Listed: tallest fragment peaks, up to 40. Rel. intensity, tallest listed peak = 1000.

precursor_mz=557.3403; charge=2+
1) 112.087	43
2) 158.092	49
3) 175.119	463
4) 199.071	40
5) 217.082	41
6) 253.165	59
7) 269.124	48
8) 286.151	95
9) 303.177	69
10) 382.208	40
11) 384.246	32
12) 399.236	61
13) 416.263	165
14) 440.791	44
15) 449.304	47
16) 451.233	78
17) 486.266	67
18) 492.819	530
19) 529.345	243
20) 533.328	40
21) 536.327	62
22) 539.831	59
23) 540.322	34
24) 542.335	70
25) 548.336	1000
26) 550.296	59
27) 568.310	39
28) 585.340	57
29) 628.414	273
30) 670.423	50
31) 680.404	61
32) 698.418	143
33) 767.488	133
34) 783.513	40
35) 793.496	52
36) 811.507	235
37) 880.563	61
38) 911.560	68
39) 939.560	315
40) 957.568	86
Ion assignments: 175.119 y1 | 303.177 y2 | 416.263 y3 | 529.345 y4 | 628.414 y5 | 449.304 y7(2+) | 492.819 y8(2+) | 217.082 b2 | 486.266 b4 | 585.340 b5 | 698.418 b6 | 811.507 b7 | 939.560 b8 | 158.092 y1-NH3 | 286.151 y2-NH3 | 399.236 y3-NH3 | 767.488 y6-NH3 | 384.246 y6-NH3(2+) | 440.791 y7-NH3(2+) | 199.071 b2-H2O | 568.310 b5-NH3 | 680.404 b6-H2O | 793.496 b7-H2O | 670.423 a6 | 783.513 a7 | 548.336 p-H2O(2+) | 112.087 immonium R-NH3
Candidate peptides:
- ESLRVILQR - 0.99
Mods: none | Chemical formula: C48H88N16O14 | Precursor mass error: -0.5 ppm | Bond coverage: 7 of 8 | Observed mass: 1112.666 Da

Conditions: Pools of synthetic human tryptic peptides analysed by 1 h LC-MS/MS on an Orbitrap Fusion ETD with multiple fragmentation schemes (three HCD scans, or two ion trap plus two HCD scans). The data were collected using HCD fragmentation. These are synthetic peptides, not a digest.